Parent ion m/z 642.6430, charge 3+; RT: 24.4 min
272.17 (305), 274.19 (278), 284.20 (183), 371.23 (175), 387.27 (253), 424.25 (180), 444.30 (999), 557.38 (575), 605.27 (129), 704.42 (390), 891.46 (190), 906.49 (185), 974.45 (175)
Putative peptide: FAHKDEEYDSM[Oxidation]LGIVR
ID confidence: 0.90
Other contenders: none
Monoisotopic mass: 1924.8989 Da; Protein: Gamma carbonic anhydrase (LOC123425048, A0A8I6WRY7); Residues: 235-250; Organism: Hordeum vulgare; Order not shown by the fragments: F1-S10, V15-R16
Marked peaks:
272.17 305 ?
274.19 278 y2
284.20 183 ?
371.23 175 ?
387.27 253 y3
424.25 180 ?
444.30 999 y4
557.38 575 y5
605.27 129 ?
704.42 390 y6
891.46 190 ?
906.49 185 ?
974.45 175 ?

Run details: Sampled organism(s): Hordeum vulgare. Conditions of this sample: strain: Morex. Protein digestion was performed with trypsin. Data acquired on maXis.